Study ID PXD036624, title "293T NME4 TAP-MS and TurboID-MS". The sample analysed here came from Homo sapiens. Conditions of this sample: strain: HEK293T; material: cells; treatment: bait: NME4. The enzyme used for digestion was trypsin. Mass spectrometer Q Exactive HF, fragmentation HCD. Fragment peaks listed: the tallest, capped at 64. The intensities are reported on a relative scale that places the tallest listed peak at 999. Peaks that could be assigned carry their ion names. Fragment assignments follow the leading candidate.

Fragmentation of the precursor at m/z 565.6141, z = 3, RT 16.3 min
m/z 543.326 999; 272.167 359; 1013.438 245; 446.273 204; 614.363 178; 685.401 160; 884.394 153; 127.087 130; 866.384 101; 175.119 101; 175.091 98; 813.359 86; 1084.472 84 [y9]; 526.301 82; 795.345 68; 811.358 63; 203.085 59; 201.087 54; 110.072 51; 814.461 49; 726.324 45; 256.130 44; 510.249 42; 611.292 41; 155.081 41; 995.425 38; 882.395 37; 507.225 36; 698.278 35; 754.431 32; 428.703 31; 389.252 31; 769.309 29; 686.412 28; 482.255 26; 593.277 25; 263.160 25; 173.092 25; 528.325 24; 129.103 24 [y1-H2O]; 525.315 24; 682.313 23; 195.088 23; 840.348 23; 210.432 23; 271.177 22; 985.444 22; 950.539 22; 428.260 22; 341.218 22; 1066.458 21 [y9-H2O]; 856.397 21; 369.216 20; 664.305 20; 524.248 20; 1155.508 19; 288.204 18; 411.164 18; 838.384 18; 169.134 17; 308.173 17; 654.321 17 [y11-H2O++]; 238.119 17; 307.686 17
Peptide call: QQLLQGYDMLM(ox)NPK
Est. probability: 0.40
Lower-ranked matches: QQLLQGYDM(ox)LMNPK (confidence 0.20)
The site of the modification is ambiguous.
Neutral mass: 1693.820 Da